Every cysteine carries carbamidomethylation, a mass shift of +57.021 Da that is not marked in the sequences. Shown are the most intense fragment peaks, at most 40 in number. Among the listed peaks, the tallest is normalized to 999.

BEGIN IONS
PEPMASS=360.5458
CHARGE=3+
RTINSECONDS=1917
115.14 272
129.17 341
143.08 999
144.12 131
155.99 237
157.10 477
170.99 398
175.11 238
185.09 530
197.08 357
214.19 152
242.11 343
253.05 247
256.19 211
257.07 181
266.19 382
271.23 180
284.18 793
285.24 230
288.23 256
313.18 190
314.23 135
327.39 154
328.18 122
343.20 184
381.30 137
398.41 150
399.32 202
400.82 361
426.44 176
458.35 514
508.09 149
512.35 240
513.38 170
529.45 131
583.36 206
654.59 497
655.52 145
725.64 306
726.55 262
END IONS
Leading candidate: LAAVAAAIDHK
Reliability: high
Elemental formula: C48H82N14O14
Mass error: +1.9 ppm
Intensity explained: 45%
Cleavages seen: 8 of 10
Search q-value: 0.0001
Neutral mass: 1078.616 Da
Order not shown by the fragments: L1-A2, H10-K11
Ions assigned:
284.18  y2
399.32  y3
512.35  y4
583.36  y5
654.59  y6
725.64  y7
185.09  b2
256.19  b3
426.44  b5
129.17  y1-H2O
266.19  y2-H2O
381.30  y3-H2O
458.35  b10-H2O²⁺
157.10  a2
655.52  y6+i

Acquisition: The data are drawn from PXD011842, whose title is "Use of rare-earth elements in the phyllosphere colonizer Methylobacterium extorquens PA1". The sample analysed here came from Methylorubrum extorquens PA1. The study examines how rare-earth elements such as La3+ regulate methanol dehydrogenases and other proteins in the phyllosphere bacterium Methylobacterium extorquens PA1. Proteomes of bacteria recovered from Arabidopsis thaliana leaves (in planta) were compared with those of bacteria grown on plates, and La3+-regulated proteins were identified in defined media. Recorded for this sample: strain: PA1; material: bacterial cells. The protein sample was treated with trypsin for digestion. Acquisition details: instrument Orbitrap Fusion, fragmentation HCD. Expect fragment mass errors of up to 0.5 m/z.